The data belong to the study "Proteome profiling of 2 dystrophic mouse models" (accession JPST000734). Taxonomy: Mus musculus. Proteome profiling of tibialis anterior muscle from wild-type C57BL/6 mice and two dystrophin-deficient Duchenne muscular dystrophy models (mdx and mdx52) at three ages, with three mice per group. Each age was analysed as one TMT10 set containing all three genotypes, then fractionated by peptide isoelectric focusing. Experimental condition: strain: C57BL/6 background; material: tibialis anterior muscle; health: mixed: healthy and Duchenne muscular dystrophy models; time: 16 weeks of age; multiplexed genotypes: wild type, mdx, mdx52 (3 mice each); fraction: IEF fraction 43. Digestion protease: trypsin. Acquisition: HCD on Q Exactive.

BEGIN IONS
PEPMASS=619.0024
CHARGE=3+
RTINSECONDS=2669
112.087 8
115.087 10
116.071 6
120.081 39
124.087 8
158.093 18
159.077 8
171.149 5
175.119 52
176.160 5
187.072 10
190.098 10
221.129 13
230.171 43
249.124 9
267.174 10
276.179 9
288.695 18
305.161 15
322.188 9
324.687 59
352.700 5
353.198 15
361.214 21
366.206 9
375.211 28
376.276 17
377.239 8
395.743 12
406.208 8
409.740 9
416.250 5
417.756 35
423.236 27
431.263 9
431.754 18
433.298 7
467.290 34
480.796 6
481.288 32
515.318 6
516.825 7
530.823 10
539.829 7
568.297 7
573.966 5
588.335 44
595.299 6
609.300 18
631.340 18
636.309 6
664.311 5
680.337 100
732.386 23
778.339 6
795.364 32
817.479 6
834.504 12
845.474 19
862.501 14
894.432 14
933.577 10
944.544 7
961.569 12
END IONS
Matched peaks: 175.119 (y1 +R) | 322.188 (y2 +F) | 423.236 (y3 +T) | 609.300 (y5 +GE) | 680.337 (y6 +A) | 795.364 (y7 +N(+0.98)) | 894.432 (y8 +V) | 377.239 (b1 +(+229.16)-F) | 267.174 (b2(2+) +R) | 324.687 (b3(2+) +D) | 375.211 (b4(2+) +T) | 862.501 (b5 +I) | 431.754 (b5(2+)) | 961.569 (b6 +V) | 481.288 (b6(2+)) | 530.823 (b7(2+) +V) | 588.335 (b8(2+) +N(+0.98)) | 158.093 (y1-NH3) | 305.161 (y2-NH3) | 406.208 (y3-NH3) | 778.339 (y7-NH3) | 631.340 (b3-NH3) | 732.386 (b4-NH3) | 366.206 (b4-H2O(2+)) | 845.474 (b5-NH3) | 944.544 (b6-NH3) | 834.504 (a5) | 933.577 (a6) | 159.077 (internal N(+0.98)A-CO) | 187.072 (internal N(+0.98)A) | 221.129 (internal TF-CO) | 249.124 (internal TF) | 112.087 (imm(R-NH3)) | 120.081 (imm(F)) | 230.171 (whole tag)
Possible identities:
1) (+229.16)-FRDTIVVN(+0.98)AGETFR, probability 0.99
PTMs: a TMT 6/10/11-plex tag on the N-terminus and deamidation on N8 | Theoretical neutral mass: 1853.9839 Da | Mass error: +0.8 ppm | Bond coverage: 12 of 13 | Protein: Titin (Ttn, A2ASS6) | Taxon: Mus musculus | Residues whose order the peaks leave open: G10-E11